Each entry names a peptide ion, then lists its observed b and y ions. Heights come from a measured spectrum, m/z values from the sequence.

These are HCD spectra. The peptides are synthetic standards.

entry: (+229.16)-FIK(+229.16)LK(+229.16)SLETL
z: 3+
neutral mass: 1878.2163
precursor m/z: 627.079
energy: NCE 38
mass|norm. int.|annotation
132.10|0.35|y1
233.15|0.59|y2
377.24|1.00|b1
424.29|0.47|b3++
480.84|0.35|b4++
490.32|0.53|b2
659.46|0.35|b5++
695.46|0.53|y8++
702.98|0.24|b6++
752.00|0.65|y9++
759.52|0.29|b7++
824.04|0.41|b8++
874.57|0.12|b9++
919.57|0.35|y6
1032.65|0.24|y7
//

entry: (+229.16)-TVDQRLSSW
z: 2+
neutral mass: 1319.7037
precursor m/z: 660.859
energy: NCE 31
mass|norm. int.|annotation
205.10|0.09|y1
292.13|0.08|y2
331.22|0.08|b1
379.16|0.01|y3
415.24|0.10|b5++
430.29|0.07|b2
471.78|0.02|b6++
492.25|0.01|y4
515.30|0.05|b7++
545.31|1.00|b3
558.81|0.13|b8++
648.35|0.03|y5
673.37|0.05|b4
776.40|0.99|y6
891.43|0.05|y7
990.50|0.07|y8
//

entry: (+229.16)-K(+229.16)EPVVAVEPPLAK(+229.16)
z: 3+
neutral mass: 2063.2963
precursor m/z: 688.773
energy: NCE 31
mass|norm. int.|annotation
329.23|0.13|y4++
358.74|0.07|b2++
376.28|0.07|y1
377.75|0.90|y5++
447.31|0.09|y2
456.80|0.13|b4++
506.33|0.23|b5++
541.85|0.47|b6++
560.40|0.05|y3
587.43|0.02|b1
591.39|0.44|b7++
655.91|1.00|b8++
657.45|0.25|y4
704.43|0.11|b9++
716.47|0.04|b2
754.50|0.72|y5
883.55|0.12|y6
912.59|0.03|b4
982.61|0.04|y7
1011.66|0.04|b5
1053.65|0.05|y8
1082.70|0.06|b6
1152.72|0.02|y9
1181.77|0.07|b7
1310.81|0.27|b8
1348.84|0.01|y11
//

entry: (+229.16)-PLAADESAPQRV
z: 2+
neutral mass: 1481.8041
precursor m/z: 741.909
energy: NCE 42
mass|norm. int.|annotation
274.19|0.09|y2
327.22|0.11|b1
440.31|0.64|b2
499.30|0.37|y4
511.34|0.56|b3
570.34|0.12|y5
582.38|0.30|b4
657.37|0.53|y6
683.37|0.09|b11++
697.41|0.82|b5
786.41|1.00|y7
826.45|0.38|b6
913.48|0.66|b7
972.47|0.25|y9
984.52|0.28|b8
1043.51|0.20|y10
1156.60|0.17|y11
1209.63|0.15|b10
//

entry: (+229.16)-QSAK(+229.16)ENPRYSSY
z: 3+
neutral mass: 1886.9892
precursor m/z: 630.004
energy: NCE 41
mass|norm. int.|annotation
182.08|0.22|y1
269.11|0.15|y2
358.23|0.27|b1
437.28|0.15|b4++
445.26|0.16|b2
501.80|0.42|b5++
516.30|0.12|b3
558.82|1.00|b6++
607.35|0.12|b7++
686.86|0.03|y9++
722.38|0.05|y10++
765.89|0.20|y11++
772.36|0.38|y6
886.41|0.22|y7
1015.45|0.08|y8
1530.78|0.04|y11
//

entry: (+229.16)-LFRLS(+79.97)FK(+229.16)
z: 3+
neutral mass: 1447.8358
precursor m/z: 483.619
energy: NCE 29
mass|norm. int.|annotation
323.72|0.78|b3++
343.25|0.16|b1
376.28|0.87|y1
380.26|0.20|b4++
463.76|0.28|b5++
490.32|0.14|b2
523.34|1.00|y2
//

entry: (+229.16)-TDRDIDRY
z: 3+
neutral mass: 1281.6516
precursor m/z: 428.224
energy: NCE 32
mass|norm. int.|annotation
182.08|0.19|y1
301.68|0.18|b3++
331.22|0.11|b1
338.18|0.60|y2
359.19|0.58|b4++
415.73|0.09|b5++
419.21|0.45|y6++
446.24|0.68|b2
453.21|0.49|y3
473.25|1.00|b6++
476.73|0.06|y7++
566.29|0.40|y4
681.32|0.33|y5
//

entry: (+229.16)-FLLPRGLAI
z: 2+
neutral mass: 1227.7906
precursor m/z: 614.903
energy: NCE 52
mass|norm. int.|annotation
132.10|0.16|y1
203.14|0.11|y2
377.24|1.00|b1
428.78|0.03|b5++
490.32|0.93|b2
529.35|0.02|y5
603.41|0.38|b3
626.40|0.10|y6
700.46|0.01|b4
739.48|0.04|y7
852.57|0.02|y8
//

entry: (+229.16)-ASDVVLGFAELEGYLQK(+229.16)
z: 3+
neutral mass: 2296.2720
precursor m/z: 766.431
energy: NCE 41
mass|norm. int.|annotation
301.21|0.05|b1
376.28|0.56|y1
388.24|0.02|b2
503.27|0.48|b3
504.33|0.52|y2
602.33|0.66|b4
617.42|0.38|y3
701.40|1.00|b5
780.48|0.10|y4
814.49|0.36|b6
837.50|0.34|y5
871.51|0.95|b7
966.55|0.15|y6
1018.58|0.17|b8
1079.63|0.04|y7
1089.61|0.10|b9
1218.66|0.12|b10
//

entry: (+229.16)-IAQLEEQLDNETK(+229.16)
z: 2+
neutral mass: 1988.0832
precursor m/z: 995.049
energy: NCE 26
mass|norm. int.|annotation
343.25|0.88|b1
376.28|0.47|y1
414.29|0.49|b2
477.32|0.53|y2
542.35|0.59|b3
606.37|0.14|y3
655.43|0.41|b4
720.41|1.00|y4
784.48|0.42|b5
823.93|0.02|y12++
835.44|0.31|y5
913.52|0.31|b6
948.52|0.24|y6
1041.58|0.22|b7
1076.58|0.21|y7
1154.66|0.14|b8
1205.62|0.19|y8
1269.69|0.39|b9
1334.66|0.19|y9
1383.73|0.03|b10
1447.75|0.13|y10
1512.77|0.09|b11
1575.81|0.08|y11
1613.82|0.05|b12
1646.84|0.20|y12
//

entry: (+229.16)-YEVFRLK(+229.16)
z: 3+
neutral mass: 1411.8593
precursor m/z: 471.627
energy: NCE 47
mass|norm. int.|annotation
323.23|0.02|y3++
376.28|0.64|y1
393.23|0.50|b1
396.77|0.02|y4++
446.30|0.07|y5++
462.76|0.05|b5++
489.36|0.39|y2
510.82|0.03|y6++
522.28|1.00|b2
621.34|0.28|b3
768.41|0.07|b4
//

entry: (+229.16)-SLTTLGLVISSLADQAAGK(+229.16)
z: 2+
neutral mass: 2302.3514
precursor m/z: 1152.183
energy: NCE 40
mass|norm. int.|annotation
317.20|0.47|b1
376.28|0.84|y1
430.29|0.50|b2
433.30|0.54|y2
504.33|0.40|y3
531.33|0.52|b3
575.37|0.25|y4
632.38|0.54|b4
703.43|0.46|y5
745.47|0.41|b5
802.49|1.00|b6
818.46|0.16|y6
889.49|0.19|y7
915.57|0.73|b7
1002.58|0.11|y8
1014.64|0.37|b8
1089.61|0.11|y9
1127.72|0.15|b9
1176.64|0.26|y10
1289.73|0.18|y11
1388.79|0.10|y12
1558.90|0.10|y14
//

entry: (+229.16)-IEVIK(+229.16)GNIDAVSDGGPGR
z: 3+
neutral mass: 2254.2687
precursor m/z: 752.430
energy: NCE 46
mass|norm. int.|annotation
175.12|0.18|y1
232.14|0.01|y2
329.19|0.06|y3
343.25|0.21|b1
386.21|0.04|y4
408.20|0.01|y9++
443.24|1.00|y5
472.30|0.50|b2
521.36|0.06|b5++
549.87|0.02|b6++
558.26|0.04|y6
571.37|0.24|b3
606.89|0.09|b7++
645.30|0.04|y7
663.43|0.02|b8++
684.45|0.09|b4
720.94|0.19|b9++
744.36|0.03|y8
756.46|0.05|b10++
786.42|0.01|y14++
806.00|0.01|b11++
815.40|0.22|y9
930.43|0.03|y10
1043.51|0.02|y11
1214.58|0.03|y13
//

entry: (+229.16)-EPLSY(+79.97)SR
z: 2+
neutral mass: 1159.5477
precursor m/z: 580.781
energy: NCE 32
mass|norm. int.|annotation
175.12|0.21|y1
262.15|0.03|y2
359.21|1.00|b1
401.68|0.06|y6++
456.27|0.02|b2
505.18|0.02|y3
569.35|0.16|b3
592.21|0.07|y4
656.38|0.10|b4
705.30|0.03|y5
802.35|0.84|y6
899.41|0.06|b5
986.44|0.08|b6
//